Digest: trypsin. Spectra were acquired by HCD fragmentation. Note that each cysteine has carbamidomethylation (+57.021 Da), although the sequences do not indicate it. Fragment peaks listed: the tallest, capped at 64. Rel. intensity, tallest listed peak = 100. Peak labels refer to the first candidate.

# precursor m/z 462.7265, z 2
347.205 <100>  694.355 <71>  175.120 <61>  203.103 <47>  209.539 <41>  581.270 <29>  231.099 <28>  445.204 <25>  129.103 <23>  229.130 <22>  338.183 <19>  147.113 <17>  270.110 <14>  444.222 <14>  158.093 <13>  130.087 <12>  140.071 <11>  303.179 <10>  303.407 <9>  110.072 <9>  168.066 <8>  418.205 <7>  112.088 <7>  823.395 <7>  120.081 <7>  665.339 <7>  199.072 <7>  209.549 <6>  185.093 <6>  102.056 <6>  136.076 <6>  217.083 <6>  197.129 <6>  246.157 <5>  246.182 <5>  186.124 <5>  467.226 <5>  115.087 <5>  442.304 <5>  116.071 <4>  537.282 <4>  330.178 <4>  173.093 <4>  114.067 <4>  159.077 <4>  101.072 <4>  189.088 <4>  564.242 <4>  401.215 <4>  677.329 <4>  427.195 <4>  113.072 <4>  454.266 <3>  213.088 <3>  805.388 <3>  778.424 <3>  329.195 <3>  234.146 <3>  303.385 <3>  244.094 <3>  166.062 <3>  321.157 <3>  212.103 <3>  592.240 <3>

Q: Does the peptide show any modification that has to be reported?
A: No, there is none to report.

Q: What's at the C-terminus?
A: R = arginine.

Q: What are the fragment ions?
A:
  102.056 immonium E
  112.088 immonium R-NH3
  136.076 immonium Y
  158.093 y1-NH3
  175.120 y1
  203.103 a2
  213.088 b2-H2O
  231.099 b2
  321.157 y2-NH3
  338.183 y2
  467.226 y3
  564.242 y4-NH3
  581.270 y4
  677.329 y5-NH3
  694.355 y5
  805.388 y6-H2O
  823.395 y6

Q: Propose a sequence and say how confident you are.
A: TELNEYR
Probability correct: 99%
Other contenders: nothing close

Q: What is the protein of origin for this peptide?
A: Aminopeptidase (Dmel\CG31198, Q8IN25), residues 36 to 42.

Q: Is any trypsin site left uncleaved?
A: No.

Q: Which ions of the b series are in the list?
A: b2.